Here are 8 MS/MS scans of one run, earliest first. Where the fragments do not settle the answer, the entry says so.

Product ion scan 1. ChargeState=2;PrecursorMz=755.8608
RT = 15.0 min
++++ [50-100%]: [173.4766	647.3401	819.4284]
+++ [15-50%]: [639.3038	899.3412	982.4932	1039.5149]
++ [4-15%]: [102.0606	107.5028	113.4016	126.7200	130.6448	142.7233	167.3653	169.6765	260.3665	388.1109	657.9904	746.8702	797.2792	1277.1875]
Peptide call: NTQQGYTAPSTQSK
Assignment confidence: 90%
Elemental formula: C62H99N19O25
Theoretical neutral mass: 1509.7059 Da
Stretches of unproven order: N1-Q4, T7-A8, P9-K14
Peak labels: [(639.3038, "y12-H2O^2+"), (647.3401, "y6"), (819.4284, "y8"), (982.4932, "y9"), (1039.5149, "y10")]

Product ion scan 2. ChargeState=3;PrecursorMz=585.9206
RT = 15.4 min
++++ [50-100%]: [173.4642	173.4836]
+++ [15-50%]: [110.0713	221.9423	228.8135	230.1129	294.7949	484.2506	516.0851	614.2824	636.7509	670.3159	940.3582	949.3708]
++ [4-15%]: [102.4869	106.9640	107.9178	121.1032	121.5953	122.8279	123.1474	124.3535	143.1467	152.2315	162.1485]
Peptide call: DFEHGPEHHGEPPRD
Assignment confidence: 80%
Peak labels: [(110.0713, "H immonium"), (484.2506, "y4"), (614.2824, "y11^2+"), (636.7509, "b11^2+"), (670.3159, "y6"), (949.3708, "b8")]

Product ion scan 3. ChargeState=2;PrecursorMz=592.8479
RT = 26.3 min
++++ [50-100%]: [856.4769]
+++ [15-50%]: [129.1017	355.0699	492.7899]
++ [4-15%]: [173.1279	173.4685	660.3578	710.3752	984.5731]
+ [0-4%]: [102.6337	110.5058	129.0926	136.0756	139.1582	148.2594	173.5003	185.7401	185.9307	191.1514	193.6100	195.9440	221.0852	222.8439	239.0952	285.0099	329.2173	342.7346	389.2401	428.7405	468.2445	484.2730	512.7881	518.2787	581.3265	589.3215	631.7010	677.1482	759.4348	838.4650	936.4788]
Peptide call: SLKPVAAELEK
Assignment confidence: 99%
Elemental formula: C53H93N13O17
Theoretical neutral mass: 1183.6812 Da
Stretches of unproven order: S1-L2, L9-K11
Peak labels: [(129.1017, "y1-H2O"), (173.1279, "a2"), (329.2173, "b3"), (389.2401, "y3"), (428.7405, "y8^2+"), (468.2445, "PVAAE internal"), (484.2730, "y9-NH3^2+"), (492.7899, "y9^2+"), (518.2787, "y4"), (581.3265, "PVAAEL internal"), (589.3215, "y5"), (660.3578, "y6"), (759.4348, "y7"), (838.4650, "y8-H2O"), (856.4769, "y8"), (984.5731, "y9")]

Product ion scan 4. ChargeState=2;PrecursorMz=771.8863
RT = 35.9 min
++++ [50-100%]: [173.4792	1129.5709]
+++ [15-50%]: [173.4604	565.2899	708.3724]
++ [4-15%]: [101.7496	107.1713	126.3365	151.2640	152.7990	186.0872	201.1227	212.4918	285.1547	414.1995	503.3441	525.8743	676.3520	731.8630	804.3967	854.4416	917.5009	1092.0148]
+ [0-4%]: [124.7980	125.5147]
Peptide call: EVGQPDLQTIAN[+0.9840]EK
Assignment confidence: 65%
Peak labels: [(186.0872, "GQ internal"), (201.1227, "a2"), (285.1547, "VGQ internal"), (414.1995, "b4"), (565.2899, "y10^2+"), (676.3520, "y6"), (804.3967, "y7"), (917.5009, "y8"), (1129.5709, "y10")]

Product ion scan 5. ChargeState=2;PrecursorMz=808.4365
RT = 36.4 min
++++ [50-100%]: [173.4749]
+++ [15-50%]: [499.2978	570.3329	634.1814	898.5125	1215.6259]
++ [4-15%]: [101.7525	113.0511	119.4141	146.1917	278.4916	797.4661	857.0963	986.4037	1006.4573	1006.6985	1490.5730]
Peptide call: LSSLSTETNIAPINR
Assignment confidence: 90%
Elemental formula: C68H118N20O25
Theoretical neutral mass: 1614.8577 Da
Stretches of unproven order: L1-L4, S5-E7, N9-I10, P12-R15
Peak labels: [(499.2978, "y4"), (570.3329, "y5"), (797.4661, "y7"), (898.5125, "y8"), (1215.6259, "y11")]

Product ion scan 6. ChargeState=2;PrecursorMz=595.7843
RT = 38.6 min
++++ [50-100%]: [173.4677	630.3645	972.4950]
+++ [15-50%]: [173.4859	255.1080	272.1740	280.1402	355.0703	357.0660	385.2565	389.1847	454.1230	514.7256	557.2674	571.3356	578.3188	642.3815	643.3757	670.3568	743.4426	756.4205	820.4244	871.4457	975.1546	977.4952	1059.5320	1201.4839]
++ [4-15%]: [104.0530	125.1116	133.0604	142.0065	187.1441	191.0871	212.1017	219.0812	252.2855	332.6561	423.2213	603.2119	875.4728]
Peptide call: MSTDNAWLPR
Assignment confidence: 99%
Elemental formula: C51H79N15O16S
Theoretical neutral mass: 1189.5550 Da
Stretches of unproven order: P9-R10
Peak labels: [(104.0530, "M immonium"), (191.0871, "a2"), (219.0812, "b2"), (272.1740, "y2"), (385.2565, "y3"), (571.3356, "y4"), (603.2119, "b6-NH3"), (642.3815, "y5"), (756.4205, "y6"), (871.4457, "y7"), (972.4950, "y8"), (1059.5320, "y9")]

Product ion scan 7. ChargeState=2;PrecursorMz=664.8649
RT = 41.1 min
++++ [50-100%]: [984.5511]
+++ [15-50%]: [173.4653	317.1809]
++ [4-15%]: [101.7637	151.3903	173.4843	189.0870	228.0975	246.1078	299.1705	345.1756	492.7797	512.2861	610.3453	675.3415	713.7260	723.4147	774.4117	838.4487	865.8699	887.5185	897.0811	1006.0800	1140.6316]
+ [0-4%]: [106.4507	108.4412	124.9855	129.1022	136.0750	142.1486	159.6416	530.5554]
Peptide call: STGVPIVYHLDK
Assignment confidence: 99%
Elemental formula: C61H97N15O18
Theoretical neutral mass: 1327.7136 Da
Stretches of unproven order: S1-T2, P5-I6, H9-K12
Peak labels: [(129.1022, "y1-H2O"), (136.0750, "Y immonium"), (189.0870, "b2"), (228.0975, "b3-H2O"), (246.1078, "b3"), (317.1809, "a4"), (345.1756, "b4"), (492.7797, "y8^2+"), (512.2861, "y4"), (675.3415, "y5"), (723.4147, "PIVYHL internal"), (774.4117, "y6"), (984.5511, "y8"), (1140.6316, "y10")]

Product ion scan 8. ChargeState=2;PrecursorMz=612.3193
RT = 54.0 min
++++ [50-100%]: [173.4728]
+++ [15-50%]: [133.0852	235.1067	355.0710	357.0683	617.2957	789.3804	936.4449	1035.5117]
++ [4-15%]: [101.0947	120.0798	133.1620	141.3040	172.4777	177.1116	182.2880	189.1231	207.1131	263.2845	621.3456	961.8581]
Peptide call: AYLADPSAFVVA
Assignment confidence: 85%
Elemental formula: C58H86N12O17
Theoretical neutral mass: 1222.6234 Da
Stretches of unproven order: A1-Y2, L3-A8, V11-A12
Peak labels: [(120.0798, "F immonium"), (189.1231, "y2"), (207.1131, "a2"), (235.1067, "b2"), (789.3804, "b8"), (936.4449, "b9"), (1035.5117, "b10")]

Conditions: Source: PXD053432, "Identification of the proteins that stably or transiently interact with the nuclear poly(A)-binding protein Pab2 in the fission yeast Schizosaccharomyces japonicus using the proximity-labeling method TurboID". Sample species: Schizosaccharomyces japonicus. Cells lysed in RIPA buffer; biotinylated proteins captured on streptavidin beads, trypsin-digested, desalted on SOLAµ plates; label-free nanoLC-MS/MS (Easy-nLC 1200, 60-min C18 gradient) on Orbitrap Fusion; MaxQuant search. Sample conditions: material: vegetative cells; genotype: parental strain (untagged); treatment: no bait (parental control); extract: streptavidin enrichment of biotinylated proteins. The peptides result from digestion with trypsin. Spectra from Orbitrap Fusion, fragmentation method HCD.